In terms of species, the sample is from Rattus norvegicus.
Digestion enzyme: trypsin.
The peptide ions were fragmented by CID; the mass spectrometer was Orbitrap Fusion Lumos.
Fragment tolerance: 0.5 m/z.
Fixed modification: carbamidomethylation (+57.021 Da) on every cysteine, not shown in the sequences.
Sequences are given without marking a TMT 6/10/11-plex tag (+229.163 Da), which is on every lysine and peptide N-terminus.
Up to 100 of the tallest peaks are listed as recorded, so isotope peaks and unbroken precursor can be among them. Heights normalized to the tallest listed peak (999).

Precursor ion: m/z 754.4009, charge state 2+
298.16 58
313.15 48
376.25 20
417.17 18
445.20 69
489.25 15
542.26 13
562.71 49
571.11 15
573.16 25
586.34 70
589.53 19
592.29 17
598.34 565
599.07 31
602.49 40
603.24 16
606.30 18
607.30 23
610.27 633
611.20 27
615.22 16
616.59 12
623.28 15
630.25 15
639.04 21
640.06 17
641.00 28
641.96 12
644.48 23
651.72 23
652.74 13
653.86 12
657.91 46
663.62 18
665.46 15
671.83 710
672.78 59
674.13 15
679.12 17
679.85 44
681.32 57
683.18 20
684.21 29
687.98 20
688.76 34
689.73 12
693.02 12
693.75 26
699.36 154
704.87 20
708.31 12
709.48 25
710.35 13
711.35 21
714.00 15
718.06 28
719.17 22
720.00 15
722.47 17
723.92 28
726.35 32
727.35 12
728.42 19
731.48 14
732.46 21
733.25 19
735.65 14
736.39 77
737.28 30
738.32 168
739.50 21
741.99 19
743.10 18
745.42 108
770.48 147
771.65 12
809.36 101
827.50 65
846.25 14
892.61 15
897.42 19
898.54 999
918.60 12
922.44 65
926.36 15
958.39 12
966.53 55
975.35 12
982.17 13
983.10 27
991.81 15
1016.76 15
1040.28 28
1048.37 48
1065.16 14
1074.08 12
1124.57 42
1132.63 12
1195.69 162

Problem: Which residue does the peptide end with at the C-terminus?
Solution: Phenylalanine (F).

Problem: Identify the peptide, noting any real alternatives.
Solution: DQILAGAPEAFF
Estimated confidence: confident
Other contenders: none in contention

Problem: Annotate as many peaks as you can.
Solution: [(313.15, "y2"), (445.20, "a2"), (586.34, "b3"), (610.27, "y5"), (611.20, "y5 iso1"), (699.36, "b4"), (738.32, "y7"), (739.50, "y7 iso1"), (745.42, "prec-H2O++"), (770.48, "b5"), (771.65, "b5 iso1"), (809.36, "y8"), (827.50, "b6"), (898.54, "b7"), (922.44, "y9"), (1124.57, "b9"), (1195.69, "b10")]

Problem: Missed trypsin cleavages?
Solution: Zero.